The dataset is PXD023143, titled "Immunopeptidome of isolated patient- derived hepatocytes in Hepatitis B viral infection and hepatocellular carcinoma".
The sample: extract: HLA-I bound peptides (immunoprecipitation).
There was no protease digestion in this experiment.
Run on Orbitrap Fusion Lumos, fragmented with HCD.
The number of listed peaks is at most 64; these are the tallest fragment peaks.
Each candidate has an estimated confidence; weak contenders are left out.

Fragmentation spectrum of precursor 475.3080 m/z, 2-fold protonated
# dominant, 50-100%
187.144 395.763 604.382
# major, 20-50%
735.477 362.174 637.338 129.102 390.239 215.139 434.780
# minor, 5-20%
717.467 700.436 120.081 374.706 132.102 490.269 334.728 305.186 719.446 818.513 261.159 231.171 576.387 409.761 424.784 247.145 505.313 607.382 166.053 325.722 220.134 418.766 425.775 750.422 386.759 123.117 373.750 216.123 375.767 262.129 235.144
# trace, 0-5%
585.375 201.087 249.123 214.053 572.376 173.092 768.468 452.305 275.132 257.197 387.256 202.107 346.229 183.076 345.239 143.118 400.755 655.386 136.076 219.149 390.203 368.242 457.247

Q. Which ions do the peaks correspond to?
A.
132.102  y1
231.171  y2
607.382  y5
735.477  y6
368.242  y6++
424.784  y7++
215.139  b2
572.376  b5
719.446  b6
818.513  b7
409.761  b7++
717.467  y6-H2O
400.755  b7-H2O++
187.144  a2
505.313  internal-KKTF
120.081  immonium F

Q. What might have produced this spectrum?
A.
1. TLKKTFVL: 0.99

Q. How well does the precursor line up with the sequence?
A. The deviation from the calculated m/z of 475.3077 is +0.7 ppm.